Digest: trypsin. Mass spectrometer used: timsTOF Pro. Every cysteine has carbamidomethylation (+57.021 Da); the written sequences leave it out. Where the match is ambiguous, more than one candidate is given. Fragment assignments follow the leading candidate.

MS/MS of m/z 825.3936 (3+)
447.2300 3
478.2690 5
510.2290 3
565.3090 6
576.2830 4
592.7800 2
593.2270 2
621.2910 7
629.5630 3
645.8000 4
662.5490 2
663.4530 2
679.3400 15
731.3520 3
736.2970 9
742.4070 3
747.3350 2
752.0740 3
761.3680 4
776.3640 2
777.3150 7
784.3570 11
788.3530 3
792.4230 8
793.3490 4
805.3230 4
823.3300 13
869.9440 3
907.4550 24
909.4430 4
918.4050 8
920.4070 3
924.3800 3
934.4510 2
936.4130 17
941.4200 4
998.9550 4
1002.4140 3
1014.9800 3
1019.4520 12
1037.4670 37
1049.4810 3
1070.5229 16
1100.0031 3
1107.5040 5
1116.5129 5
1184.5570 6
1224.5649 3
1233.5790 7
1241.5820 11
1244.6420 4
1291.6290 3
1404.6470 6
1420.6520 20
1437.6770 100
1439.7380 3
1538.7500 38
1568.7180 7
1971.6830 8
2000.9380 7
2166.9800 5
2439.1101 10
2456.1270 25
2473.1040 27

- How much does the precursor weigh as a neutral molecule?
  2473.159 Da, i.e. (m/z − 1.00728) × 3.

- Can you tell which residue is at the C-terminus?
  K (lysine).

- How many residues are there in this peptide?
  Residues: 22.

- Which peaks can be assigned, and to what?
  y4 at 478.27 | y5 at 565.31 | y6 at 679.34 | y7 at 792.42 | y8 at 907.46 | y9 at 1070.52 | y10 at 1184.56 | y10++ at 592.78 | y11 at 1241.58 | y11++ at 621.29 | y13 at 1437.68 | y14 at 1538.75 | y16++ at 869.94 | y20++ at 1107.50 | b4 at 447.23 | b6 at 736.30 | b7 at 823.33 | b8 at 936.41 | b9 at 1037.47 | b11 at 1233.58 | b13 at 1404.65 | y11-NH3 at 1224.56 | y13-NH3 at 1420.65 | y14-NH3++ at 761.37 | b7-H2O at 805.32 | b8-H2O at 918.41 | b9-H2O at 1019.45 | b10-H2O at 1116.51

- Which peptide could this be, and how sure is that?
  IFDAECSITPVGNYDLNSPSFK 99%

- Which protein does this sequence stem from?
  Cation-transporting P-type ATPase N-terminal domain-containing protein (L916_05273, W2JFA5), residues 403 to 424 (not unique: other genes encoding it, 2).

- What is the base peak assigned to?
  The identity of the m/z 1437.6770 peak is y13: the last 13 residues (PVGNYDLNSPSFK), charge 1+.

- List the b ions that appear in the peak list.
  b4, b6, b7, b8, b9, b11 and b13.